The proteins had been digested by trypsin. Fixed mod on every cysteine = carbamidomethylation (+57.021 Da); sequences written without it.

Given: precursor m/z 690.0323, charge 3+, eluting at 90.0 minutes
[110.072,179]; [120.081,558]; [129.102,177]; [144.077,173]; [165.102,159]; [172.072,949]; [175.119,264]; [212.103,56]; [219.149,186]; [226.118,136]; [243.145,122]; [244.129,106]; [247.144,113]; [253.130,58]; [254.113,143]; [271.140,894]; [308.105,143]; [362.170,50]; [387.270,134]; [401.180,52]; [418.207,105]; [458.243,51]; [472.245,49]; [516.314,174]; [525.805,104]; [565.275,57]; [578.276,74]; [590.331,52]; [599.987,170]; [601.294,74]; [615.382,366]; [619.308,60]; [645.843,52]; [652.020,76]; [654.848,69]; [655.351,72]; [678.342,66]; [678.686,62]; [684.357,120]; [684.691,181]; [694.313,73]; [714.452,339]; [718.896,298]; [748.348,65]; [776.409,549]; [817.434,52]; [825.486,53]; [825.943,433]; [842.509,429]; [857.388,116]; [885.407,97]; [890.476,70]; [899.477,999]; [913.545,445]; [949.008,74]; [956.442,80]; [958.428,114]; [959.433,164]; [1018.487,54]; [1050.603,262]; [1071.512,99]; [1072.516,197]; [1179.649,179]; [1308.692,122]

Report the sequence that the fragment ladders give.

For the precursor at m/z 690.0323 in charge state 3+, the neutral mass is 2067.075 Da.

y series (read from the C-terminus; start 19.018, water plus a proton):
y1 175.119: +156.101 = R
y3 387.270: +212.151 = perhaps L/I + V (order unknown)
y4 516.314: +129.044 = E
y5 615.382: +99.068 = V
y6 714.452: +99.070 = V
y7 842.509: +128.057 = Q
y8 913.545: +71.036 = A
y9 1050.603: +137.058 = H
y10 1179.649: +129.046 = E
y11 1308.692: +129.043 = E
MH+ - last y ion: 759.39 = an unassigned stretch

Reading the b ions from the N-terminus, with a proton (1.007) as the start:
b2 172.072: +171.065 = perhaps G + N (order unknown)
b3 271.140: +99.068 = V
b4 418.207: +147.067 = F
b? 1018.487: +600.280 = an unassigned stretch

Given the precursor mass, the b ion at 418.207 and the y ion at 1308.692 break bonds that are 342.19 apart: perhaps R + W (order unknown)

The steps fix [171.065]VF[342.19]EEHAQVVE[212.151]R, where a mass stands for residues that they leave open.

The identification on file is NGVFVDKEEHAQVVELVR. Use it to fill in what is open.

NG weighs 171.064, for the gap of 171.065.
VDK weighs 342.190, for the gap of 342.19.
LV weighs 212.152, for the gap of 212.151.
The whole peptide comes to 2067.075 Da, against 2067.075 measured.

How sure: 99%
What each peak is: 175.119: y(1), 387.270: y(3), 516.314: y(4), 615.382: y(5), 714.452: y(6), 842.509: y(7), 913.545: y(8), 1050.603: y(9), 525.805: y(9)²⁺, 1179.649: y(10), 590.331: y(10)²⁺, 1308.692: y(11), 654.848: y(11)²⁺, 718.896: y(12)²⁺, 776.409: y(13)²⁺, 825.943: y(14)²⁺, 899.477: y(15)²⁺, 599.987: y(15)³⁺, 949.008: y(16)²⁺, 652.020: y(17)³⁺, 172.072: b(2), 271.140: b(3), 418.207: b(4), 1018.487: b(9), 578.276: b(10)²⁺, 825.486: y(7)-NH3, 645.843: y(11)-H2O²⁺, 817.434: y(14)-NH3²⁺, 890.476: y(15)-H2O²⁺, 253.130: b(3)-H2O, 254.113: b(3)-NH3, 401.180: b(4)-NH3, 144.077: a(2), 243.145: a(3), 684.357: parent-NH3³⁺, 219.149: internal VF-CO, 244.129: internal DK, 247.144: internal VF, 362.170: internal FVD, 110.072: imm(H), 120.081: imm(F), 655.351: y(11)²⁺+i, 684.691: parent-NH3³⁺+i